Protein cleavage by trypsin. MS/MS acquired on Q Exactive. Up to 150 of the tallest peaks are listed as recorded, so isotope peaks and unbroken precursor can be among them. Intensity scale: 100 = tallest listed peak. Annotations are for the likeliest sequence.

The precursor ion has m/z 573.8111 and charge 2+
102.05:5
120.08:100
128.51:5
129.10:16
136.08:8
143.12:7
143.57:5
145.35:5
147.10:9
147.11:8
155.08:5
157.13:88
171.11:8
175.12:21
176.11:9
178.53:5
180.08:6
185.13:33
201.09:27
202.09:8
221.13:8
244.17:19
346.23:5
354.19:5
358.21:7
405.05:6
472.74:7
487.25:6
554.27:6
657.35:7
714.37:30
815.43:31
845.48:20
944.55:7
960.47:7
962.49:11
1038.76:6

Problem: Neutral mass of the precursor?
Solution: The neutral mass is 1145.608 Da, from (m/z − 1.00728) × 2.

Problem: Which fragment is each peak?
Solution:
147.11,y1 +K
244.17,y2 +P
358.21,y3 +N
487.25,y4 +E
657.35,y6 +GL
714.37,y7 +G
815.43,y8 +T
962.49,y9 +F
185.13,b2 +AL
129.10,y1-H2O
472.74,y9-H2O^2+
157.13,a2
143.12,internal-GL-CO
171.11,internal-GL
102.05,immonium E
120.08,immonium F

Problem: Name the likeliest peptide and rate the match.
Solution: ALFTGGLENPK (confidence 0.99)

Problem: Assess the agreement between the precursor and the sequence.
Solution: The m/z should be 573.8113 in theory, so the error is -0.4 ppm.